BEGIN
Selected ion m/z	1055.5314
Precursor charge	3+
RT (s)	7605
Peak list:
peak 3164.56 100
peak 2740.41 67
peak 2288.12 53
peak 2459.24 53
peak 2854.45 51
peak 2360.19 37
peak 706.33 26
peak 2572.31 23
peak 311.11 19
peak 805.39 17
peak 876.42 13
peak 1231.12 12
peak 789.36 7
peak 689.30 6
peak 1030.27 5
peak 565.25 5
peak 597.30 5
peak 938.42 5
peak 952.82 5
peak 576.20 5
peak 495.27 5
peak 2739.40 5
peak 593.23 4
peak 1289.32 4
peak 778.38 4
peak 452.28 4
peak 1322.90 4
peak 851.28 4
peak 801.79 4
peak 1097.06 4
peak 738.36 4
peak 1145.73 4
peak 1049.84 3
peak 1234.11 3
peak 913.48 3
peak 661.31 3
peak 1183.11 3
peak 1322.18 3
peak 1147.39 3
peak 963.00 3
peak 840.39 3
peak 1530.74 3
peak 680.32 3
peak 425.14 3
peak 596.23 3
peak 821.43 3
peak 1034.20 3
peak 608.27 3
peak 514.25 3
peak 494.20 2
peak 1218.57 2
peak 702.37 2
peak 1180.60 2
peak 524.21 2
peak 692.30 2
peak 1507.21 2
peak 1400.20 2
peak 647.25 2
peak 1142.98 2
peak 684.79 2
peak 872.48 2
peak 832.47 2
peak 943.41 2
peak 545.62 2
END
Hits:
* YM(+15.99)NPAIVAPDAFDIIDLSAGGQLTTDQRR [90%]
Modifications: oxidation on M2; Formula: C137H218N38O46S; Calculated mass: 3163.5608 Da; Error: +3.6 ppm; Share of listed intensity explained: 67%; Bonds covered: 7 of 28; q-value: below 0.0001; Residues whose order the peaks leave open: Y1-M2, P9-R29
Assigned peaks: b2 = 311.11; b3 = 425.14; b5-NH3 = 576.20; b5 = 593.23; b6-NH3 = 689.30; b6 = 706.33; b7 = 805.39; b8 = 876.42; prec-NH3+++ = 1049.84; y22++ = 1180.60; y25++ = 1322.18; y22 = 2360.19; y23 = 2459.24; y24 = 2572.31; y26 = 2740.41; y27 = 2854.45; prec = 3164.56

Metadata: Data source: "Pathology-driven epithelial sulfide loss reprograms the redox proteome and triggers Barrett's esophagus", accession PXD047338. This sample is of Homo sapiens origin. Conditions of this sample: material: esophageal biopsy. Cleavage enzyme: trypsin. MS used: timsTOF Pro 2.